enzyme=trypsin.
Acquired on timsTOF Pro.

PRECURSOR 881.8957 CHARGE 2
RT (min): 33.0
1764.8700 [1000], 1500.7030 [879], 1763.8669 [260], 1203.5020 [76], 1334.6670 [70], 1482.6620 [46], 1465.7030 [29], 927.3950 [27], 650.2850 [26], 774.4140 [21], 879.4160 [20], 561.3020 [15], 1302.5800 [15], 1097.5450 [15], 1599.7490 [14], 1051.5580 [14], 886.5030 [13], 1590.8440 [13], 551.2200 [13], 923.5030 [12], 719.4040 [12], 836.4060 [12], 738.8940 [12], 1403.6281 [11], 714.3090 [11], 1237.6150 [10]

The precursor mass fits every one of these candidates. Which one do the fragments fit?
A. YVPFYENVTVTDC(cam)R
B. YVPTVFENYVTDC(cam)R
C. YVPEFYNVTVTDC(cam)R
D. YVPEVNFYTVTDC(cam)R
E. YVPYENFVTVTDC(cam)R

YVPTVFENYVTDC(cam)R, labeled B.

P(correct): 99%
Peak labels: y4 551.22; y5 650.29; b7 836.41; y7 927.40; y9 1203.50; y10 1302.58; y11 1403.63; y12-H2O 1482.66; y12 1500.70; y13 1599.75